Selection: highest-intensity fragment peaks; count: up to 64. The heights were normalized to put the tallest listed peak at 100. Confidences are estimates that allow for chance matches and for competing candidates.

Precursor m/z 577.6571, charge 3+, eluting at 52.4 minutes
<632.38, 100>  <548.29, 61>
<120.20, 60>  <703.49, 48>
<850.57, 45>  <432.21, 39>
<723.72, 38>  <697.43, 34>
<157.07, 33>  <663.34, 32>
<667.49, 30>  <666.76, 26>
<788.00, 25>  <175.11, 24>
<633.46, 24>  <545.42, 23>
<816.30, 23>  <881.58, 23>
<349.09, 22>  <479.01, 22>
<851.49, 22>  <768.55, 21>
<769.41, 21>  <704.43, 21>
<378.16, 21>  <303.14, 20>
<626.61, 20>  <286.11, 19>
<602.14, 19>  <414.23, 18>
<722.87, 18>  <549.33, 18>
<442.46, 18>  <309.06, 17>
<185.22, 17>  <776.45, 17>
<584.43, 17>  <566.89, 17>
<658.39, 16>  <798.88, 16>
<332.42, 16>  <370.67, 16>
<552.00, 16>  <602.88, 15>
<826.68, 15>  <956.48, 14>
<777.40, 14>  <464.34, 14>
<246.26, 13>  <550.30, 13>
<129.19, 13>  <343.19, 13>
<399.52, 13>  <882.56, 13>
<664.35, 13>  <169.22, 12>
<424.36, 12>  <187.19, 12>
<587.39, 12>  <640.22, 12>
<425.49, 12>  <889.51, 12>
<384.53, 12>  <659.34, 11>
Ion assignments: 120.20 = immonium F, 175.11 = y1, 185.22 = b2, 303.14 = y2, 414.23 = y3-H2O, 432.21 = y3, 545.42 = y4, 626.61 = b6, 632.38 = y5, 633.46 = y5 13C, 697.43 = b7, 703.49 = y6, 704.43 = y6 13C, 768.55 = b8, 850.57 = y7, 851.49 = y7 13C, 881.58 = b9, 882.56 = b9 13C
Best candidate: ALKAQNAALFASIEQR, probability 0.99
Modifications: none; Elemental formula: C76H127N23O23; Mass error: +1.1 ppm; Intensity explained: 40%; Observed mass: 1729.949 Da; Order taken from the database: A1-L2, K3-N6

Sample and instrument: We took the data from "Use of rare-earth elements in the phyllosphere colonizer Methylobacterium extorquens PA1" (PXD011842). Sample origin: Methylorubrum extorquens PA1. The sample: strain: PA1; material: bacterial cells. Protein cleavage by trypsin. Mass spectrometer Orbitrap Fusion, fragmentation HCD. Fragments were measured at unit resolution, so match them within 0.5 m/z.